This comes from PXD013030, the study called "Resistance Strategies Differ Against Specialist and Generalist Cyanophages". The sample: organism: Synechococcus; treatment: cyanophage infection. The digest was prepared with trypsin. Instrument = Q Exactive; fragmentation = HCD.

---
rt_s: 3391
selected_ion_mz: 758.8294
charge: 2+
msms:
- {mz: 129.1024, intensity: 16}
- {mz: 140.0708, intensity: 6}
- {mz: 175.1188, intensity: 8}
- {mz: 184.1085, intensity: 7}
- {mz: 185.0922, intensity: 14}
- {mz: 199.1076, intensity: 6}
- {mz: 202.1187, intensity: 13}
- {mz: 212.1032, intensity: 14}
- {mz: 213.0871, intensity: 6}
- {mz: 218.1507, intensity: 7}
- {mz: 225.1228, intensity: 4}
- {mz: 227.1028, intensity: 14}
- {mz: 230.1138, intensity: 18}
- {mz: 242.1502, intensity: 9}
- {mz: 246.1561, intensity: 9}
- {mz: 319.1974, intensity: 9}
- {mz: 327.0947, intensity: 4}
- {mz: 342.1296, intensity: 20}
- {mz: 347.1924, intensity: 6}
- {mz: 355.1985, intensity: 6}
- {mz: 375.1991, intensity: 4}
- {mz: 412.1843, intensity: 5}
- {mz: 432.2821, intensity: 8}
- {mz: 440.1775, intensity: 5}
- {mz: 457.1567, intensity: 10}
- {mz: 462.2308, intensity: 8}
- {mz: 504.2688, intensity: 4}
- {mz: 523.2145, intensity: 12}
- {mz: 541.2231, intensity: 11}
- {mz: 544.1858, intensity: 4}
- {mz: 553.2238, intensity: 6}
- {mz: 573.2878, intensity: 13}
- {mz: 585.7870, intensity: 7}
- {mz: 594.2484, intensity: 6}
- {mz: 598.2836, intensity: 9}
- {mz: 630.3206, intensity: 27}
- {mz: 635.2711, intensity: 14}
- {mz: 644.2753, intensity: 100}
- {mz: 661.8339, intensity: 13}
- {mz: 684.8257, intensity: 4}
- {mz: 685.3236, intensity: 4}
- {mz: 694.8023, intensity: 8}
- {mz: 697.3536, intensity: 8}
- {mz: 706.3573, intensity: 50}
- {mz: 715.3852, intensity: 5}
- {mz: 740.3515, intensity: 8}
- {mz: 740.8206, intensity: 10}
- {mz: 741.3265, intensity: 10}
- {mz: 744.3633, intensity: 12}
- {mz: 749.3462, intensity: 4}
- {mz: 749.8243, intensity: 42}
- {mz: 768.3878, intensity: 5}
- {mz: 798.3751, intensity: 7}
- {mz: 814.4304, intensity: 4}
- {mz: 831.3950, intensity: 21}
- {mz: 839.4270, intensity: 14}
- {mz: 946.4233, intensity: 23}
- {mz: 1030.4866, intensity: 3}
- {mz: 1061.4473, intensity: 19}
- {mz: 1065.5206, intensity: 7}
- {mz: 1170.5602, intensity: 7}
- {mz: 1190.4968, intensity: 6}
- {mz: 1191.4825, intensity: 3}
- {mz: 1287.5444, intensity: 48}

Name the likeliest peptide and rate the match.
QTPEDN[Deamidated]SNPASEAR
Conf.: very strong

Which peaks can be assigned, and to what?
175.12 → y(1)
199.11 → int. TP
202.12 → a(2)
212.10 → b(2)-18
213.09 → b(2)-17
227.10 → int. PE
230.11 → b(2)
246.16 → y(2)
342.13 → int. PED
375.20 → y(3)
457.16 → int. PEDN[Deamidated]
462.23 → y(4)
544.19 → int. PEDN[Deamidated]S
553.22 → b(5)-18
630.32 → y(6)
635.27 → y(12)-18^2
644.28 → y(12)^2
694.80 → y(13)^2
744.36 → y(7)
749.82 → precursor-18^2
831.40 → y(8)
946.42 → y(9)
1061.45 → y(10)
1190.50 → y(11)
1287.54 → y(12)

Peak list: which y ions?
y1, y2, y3, y4, y6, y7, y8, y9, y10, y11, y12 and y13.

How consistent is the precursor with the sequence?
Computed m/z 758.8291, giving +0.3 ppm error.

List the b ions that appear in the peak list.
b2.

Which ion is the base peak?
The peak at m/z 644.2753 belongs to y(12)^2, i.e. the last 12 residues (PEDNSNPASEAR), charge 2+.